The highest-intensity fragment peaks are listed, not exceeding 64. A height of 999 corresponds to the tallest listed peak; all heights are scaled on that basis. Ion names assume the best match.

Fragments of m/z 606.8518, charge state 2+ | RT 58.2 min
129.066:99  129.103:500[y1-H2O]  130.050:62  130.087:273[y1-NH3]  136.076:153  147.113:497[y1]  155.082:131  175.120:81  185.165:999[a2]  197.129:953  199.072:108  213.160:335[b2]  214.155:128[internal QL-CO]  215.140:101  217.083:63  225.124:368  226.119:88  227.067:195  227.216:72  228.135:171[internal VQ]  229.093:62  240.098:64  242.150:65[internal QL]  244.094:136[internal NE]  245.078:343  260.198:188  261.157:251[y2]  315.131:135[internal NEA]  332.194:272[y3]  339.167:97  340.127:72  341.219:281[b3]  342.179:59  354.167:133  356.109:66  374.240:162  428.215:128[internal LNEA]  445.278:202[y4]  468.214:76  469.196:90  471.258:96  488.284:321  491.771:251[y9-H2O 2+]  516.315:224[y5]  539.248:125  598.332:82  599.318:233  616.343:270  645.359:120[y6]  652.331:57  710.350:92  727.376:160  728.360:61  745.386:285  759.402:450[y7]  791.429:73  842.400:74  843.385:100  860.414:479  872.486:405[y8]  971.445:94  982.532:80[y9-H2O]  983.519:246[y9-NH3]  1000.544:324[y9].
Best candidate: LVQLNEALANK
Conf.: almost certain, 99%
Mass error: +1.4 ppm
Share of listed intensity explained: 50%
Cleavages seen: 9 of 10
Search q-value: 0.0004
Taxon: Danio rerio
Measured neutral mass: 1211.689 Da
Residues the ladder does not order: L1-V2

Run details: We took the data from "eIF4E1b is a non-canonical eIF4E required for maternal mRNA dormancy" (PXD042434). The origin of the sample is Danio rerio. Peptides were produced with trypsin as the protease. The experiment used HCD for fragmentation.